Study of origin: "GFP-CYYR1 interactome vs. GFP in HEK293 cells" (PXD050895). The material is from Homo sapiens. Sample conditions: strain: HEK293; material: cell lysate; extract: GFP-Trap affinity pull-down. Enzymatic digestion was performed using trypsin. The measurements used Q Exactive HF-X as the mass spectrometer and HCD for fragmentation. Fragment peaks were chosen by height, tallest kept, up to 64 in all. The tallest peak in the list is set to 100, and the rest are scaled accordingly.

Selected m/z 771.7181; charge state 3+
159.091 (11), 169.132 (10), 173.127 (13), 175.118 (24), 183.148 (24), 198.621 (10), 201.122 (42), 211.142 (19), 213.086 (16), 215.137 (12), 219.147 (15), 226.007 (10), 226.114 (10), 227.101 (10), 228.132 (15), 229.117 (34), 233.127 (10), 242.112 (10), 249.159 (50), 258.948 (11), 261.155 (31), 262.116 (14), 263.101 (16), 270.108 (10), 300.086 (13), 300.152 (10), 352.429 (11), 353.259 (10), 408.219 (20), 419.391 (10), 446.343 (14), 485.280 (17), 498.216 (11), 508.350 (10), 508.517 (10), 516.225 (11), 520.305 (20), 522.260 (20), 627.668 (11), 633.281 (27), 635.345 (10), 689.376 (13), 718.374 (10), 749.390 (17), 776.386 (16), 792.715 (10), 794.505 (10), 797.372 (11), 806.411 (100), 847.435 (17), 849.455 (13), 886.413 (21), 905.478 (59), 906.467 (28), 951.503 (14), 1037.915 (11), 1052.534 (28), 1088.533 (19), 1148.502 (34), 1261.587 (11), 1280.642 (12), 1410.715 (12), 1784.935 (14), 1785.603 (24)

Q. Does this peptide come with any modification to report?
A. Yes, the peptide has deamidation on N11.

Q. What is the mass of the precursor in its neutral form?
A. M = (m/z − 1.00728) × 3 = 2312.132 Da.

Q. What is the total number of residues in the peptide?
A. The peptide has 21 residues.

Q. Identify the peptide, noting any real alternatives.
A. VEGTEPTTAFN[+0.9840]LFVGNLNFNK
Probability correct: 98%
Competing matches: none found

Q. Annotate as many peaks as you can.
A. {"a2": 201.12, "int(EP)": 227.10, "int(NL)": 228.13, "b2": 229.12, "y2": 261.16, "int(NF)": 262.12, "int(FN[+0.9840])": 263.10, "int(PTT)": 300.15, "y3": 408.22, "b5-H2O": 498.22, "b5": 516.23, "y4": 522.26, "int(PTTAFN[+0.9840])": 633.28, "y5": 635.35, "y6": 749.39, "b8-H2O": 797.37, "y7": 806.41, "b9": 886.41, "y8": 905.48, "y9": 1052.53, "b11": 1148.50, "b12": 1261.59, "y11": 1280.64}

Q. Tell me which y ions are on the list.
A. y2, y3, y4, y5, y6, y7, y8, y9 and y11.

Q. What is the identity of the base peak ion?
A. m/z 806.411 is y7: the last 7 residues (GNLNFNK), charge 1+.

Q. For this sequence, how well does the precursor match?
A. The theoretical m/z is 771.7181, which gives an error of 0.0 ppm.

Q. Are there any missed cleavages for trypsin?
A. Missed cleavages: none.